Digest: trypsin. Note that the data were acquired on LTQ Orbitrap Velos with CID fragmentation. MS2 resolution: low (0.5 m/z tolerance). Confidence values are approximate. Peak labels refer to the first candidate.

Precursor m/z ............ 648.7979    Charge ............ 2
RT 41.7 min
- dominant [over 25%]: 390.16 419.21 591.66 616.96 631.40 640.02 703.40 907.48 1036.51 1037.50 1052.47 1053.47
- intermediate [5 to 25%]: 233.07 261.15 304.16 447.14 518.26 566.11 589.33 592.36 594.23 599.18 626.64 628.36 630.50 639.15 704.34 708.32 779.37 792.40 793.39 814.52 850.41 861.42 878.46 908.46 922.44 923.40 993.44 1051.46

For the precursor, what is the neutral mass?
1295.581 Da, where the mass equals 2 times (m/z − 1.00728).

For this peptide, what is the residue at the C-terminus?
R, arginine.

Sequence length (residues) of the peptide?
Length: 11 residues.

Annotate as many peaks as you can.
304.16 (y2); 419.21 (y3); 518.26 (y4); 589.33 (y5); 703.40 (y6); 850.41 (y7); 907.48 (y8); 1036.51 (y9); 261.15 (b2); 390.16 (b3); 447.14 (b4); 594.23 (b5); 708.32 (b6); 779.37 (b7); 878.46 (b8); 993.44 (b9); 861.42 (b8-NH3); 233.07 (a2); 640.02 (precursor-H2O^2+); 704.34 (y6 isotope); 908.46 (y8 isotope); 1037.50 (y9 isotope)

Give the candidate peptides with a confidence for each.
1. M[+15.9949]IEGFNAVDER, 0.99